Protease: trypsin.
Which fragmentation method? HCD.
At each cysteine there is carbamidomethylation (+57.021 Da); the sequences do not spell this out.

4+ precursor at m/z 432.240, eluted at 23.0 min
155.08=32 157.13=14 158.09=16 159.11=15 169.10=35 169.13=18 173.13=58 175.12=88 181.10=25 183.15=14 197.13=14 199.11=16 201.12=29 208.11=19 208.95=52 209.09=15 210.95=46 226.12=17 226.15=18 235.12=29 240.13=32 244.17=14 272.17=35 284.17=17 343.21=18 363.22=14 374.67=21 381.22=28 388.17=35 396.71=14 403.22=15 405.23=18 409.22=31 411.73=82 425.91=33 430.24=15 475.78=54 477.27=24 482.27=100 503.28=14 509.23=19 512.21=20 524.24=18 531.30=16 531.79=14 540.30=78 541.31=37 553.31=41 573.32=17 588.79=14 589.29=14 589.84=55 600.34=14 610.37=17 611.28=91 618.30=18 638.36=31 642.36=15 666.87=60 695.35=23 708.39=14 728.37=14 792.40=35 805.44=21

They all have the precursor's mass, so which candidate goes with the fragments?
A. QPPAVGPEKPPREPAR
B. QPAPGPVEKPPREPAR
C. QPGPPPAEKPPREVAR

Option B. b and y ions that find a matching peak: 7 for A, 11 for B and 3 for C.

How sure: almost certain, 99%
Fragment ions: y1+ (175.12) | y7++ (411.73) | y9++ (540.30) | y12++ (666.87) | y10++ (589.84) | y8++ (475.78) | y11+++ (425.91) | y11++ (638.36) | y13+++ (477.27) | y7-NH3+ (805.44) | b2-H2O+ (208.11) | y3+ (343.21) | b2+ (226.12) | y9-H2O++ (531.30) | y1-NH3+ (158.09) | b2-NH3+ (209.09) | y7-NH3++ (403.22) | y9-NH3++ (531.79)